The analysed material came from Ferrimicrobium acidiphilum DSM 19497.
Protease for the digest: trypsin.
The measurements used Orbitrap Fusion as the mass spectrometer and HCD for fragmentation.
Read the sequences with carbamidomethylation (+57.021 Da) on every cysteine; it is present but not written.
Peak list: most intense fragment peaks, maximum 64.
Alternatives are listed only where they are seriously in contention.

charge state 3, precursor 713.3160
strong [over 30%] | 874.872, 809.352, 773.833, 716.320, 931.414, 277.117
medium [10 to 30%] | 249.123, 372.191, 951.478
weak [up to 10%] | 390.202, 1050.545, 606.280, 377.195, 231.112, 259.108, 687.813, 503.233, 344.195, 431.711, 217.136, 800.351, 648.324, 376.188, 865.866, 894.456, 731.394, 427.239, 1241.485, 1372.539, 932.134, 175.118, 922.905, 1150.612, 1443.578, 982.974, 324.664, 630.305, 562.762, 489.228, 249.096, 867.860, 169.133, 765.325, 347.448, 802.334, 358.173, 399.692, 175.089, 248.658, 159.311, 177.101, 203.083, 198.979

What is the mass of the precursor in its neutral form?
Subtract 1.00728 from the m/z and multiply the result by 3: 2136.926 Da.

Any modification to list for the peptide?
No, nothing to report.

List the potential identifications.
{"EFIMADGYSFDVDRDAMR": 0.99}

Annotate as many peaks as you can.
mz,ion
175.12,y_1
377.20,y_3
648.32,y_5
324.66,y_5(2+)
431.71,y_7(2+)
489.23,y_8(2+)
562.76,y_9(2+)
606.28,y_10(2+)
687.81,y_11(2+)
716.32,y_12(2+)
773.83,y_13(2+)
809.35,y_14(2+)
874.87,y_15(2+)
931.41,y_16(2+)
277.12,b_2
390.20,b_3
765.33,y_13-NH3(2+)
800.35,y_14-H2O(2+)
865.87,y_15-H2O(2+)
922.91,y_16-NH3(2+)
259.11,b_2-H2O
372.19,b_3-H2O
503.23,b_4-H2O
249.12,a_2
175.09,MA-CO internal
203.08,MA internal
Probable second peptide in the scan: EFVVGYGLDVAEK, charge 2, m/z 713.37; its peaks: b_3 376.19, y_7 731.39, y_8 894.46, y_9 951.48, y_10 1050.55